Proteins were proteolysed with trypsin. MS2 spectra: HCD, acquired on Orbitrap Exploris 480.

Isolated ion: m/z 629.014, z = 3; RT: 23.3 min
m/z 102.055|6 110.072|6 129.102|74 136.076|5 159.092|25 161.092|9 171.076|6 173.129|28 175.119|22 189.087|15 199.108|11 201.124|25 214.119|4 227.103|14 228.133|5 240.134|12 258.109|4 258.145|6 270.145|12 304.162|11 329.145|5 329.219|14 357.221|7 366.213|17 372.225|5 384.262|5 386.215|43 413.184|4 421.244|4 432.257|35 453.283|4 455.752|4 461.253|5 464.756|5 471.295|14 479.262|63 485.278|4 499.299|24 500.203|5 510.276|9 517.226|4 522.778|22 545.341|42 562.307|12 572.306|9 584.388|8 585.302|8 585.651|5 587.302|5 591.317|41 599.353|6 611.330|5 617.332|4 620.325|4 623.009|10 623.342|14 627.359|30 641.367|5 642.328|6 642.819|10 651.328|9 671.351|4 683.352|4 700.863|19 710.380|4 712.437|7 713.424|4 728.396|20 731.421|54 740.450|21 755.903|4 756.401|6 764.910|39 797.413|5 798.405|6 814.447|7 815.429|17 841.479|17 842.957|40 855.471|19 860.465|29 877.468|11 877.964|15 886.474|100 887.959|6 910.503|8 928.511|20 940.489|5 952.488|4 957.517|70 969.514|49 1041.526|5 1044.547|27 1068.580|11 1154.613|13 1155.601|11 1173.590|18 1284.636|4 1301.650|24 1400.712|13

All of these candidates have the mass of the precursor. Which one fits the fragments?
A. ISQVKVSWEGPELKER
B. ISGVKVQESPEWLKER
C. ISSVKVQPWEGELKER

(B)
Count of matched b and y ions: 11 for A, 29 for B and 9 for C.

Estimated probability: 0.99
Peak annotations:
102.055,immonium E
159.092,immonium W
173.129,a2
175.119,y1
199.108,int PE-CO
201.124,b2
227.103,int PE
228.133,int VQ
240.134,b3-H2O
258.109,int QE
258.145,b3
304.162,y2
366.213,y5^2
372.225,int SGVK
384.262,int GVKV
413.184,int PEW
421.244,b8^2
432.257,y3
455.752,b9-H2O^2
464.756,b9^2
479.262,y7^2
522.778,y8^2
545.341,y4
562.307,y14^3
587.302,y9^2
591.317,y15^3
623.009,precursor-H2O^3
623.342,precursor-NH3^3
642.328,y10-H2O^2
642.819,y10-NH3^2
651.328,y10^2
700.863,y11^2
712.437,b7
731.421,y5
755.903,y12-H2O^2
756.401,y12-NH3^2
764.910,y12^2
814.447,y13^2
841.479,b8
842.957,y14^2
860.465,y6
877.468,y15-H2O^2
877.964,y15-NH3^2
886.474,y15^2
910.503,b9-H2O
928.511,b9
940.489,y7-NH3
957.517,y7
1044.547,y8
1154.613,b11
1173.590,y9
1301.650,y10
1400.712,y11
Apparently also in the isolation window: TSVNDLQLPNR, 2+, precursor 628.84. Ions: b2 189.087, y3 386.215, y4 499.299, b5 517.226, y5 627.359, y7 855.471, y8 969.514, y9 1068.580